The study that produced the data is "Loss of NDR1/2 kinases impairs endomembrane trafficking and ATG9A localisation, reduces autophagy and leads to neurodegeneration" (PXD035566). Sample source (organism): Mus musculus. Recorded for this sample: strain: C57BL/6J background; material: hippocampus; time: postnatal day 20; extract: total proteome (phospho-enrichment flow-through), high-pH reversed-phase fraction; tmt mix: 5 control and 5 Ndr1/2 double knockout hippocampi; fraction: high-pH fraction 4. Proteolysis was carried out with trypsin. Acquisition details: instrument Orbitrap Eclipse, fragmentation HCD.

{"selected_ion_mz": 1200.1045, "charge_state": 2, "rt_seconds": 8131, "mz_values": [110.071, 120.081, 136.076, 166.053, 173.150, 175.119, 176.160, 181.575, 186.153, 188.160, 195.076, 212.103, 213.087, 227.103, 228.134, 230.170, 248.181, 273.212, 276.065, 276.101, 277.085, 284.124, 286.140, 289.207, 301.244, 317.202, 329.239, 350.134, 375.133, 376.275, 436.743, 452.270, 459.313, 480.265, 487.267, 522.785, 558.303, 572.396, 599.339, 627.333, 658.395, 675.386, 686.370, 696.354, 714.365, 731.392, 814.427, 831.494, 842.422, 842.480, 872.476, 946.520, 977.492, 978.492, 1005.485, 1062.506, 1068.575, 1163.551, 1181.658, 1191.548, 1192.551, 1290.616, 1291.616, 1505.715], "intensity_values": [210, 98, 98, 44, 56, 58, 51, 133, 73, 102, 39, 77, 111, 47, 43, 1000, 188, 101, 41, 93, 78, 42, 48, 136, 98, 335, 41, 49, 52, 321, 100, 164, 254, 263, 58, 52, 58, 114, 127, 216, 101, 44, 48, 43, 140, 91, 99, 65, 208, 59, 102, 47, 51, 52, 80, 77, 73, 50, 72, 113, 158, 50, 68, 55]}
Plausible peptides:
- (+229.16)-SYFSQYGEVVDC(+57.02)VIM(+15.99)K(+229.16) [0.99]
Molecular formula: C102[13C]8H169N21[15N]2O32S2
Mass error: -0.4 ppm
Protein: DAZ-associated protein 1 (Dazap1, Q9JII5)
Species: Mus musculus
Neutral mass: 2398.194 Da
Explained peaks: 120.081 Imm-F; 136.076 Imm-Y; 230.170 whole tag; 286.140 GEV internal; 289.207 a1; 317.202 b1; 350.134 YGE internal; 375.133 VDC(+57.02) internal; 376.275 y1; 452.270 a2; 459.313 y2-CH4SO; 480.265 b2; 572.396 y3-CH4SO; 599.339 a3; 627.333 b3; 686.370 a4; 696.354 b4-H2O; 714.365 b4; 814.427 a5; 831.494 y5-CH4SO; 842.422 b5; 946.520 y6-CH4SO; 977.492 a6; 978.492 a6 iso1; 1005.485 b6; 1062.506 b7; 1163.551 a8; 1191.548 b8; 1192.551 b8 iso1; 1290.616 b9; 1291.616 b9 iso1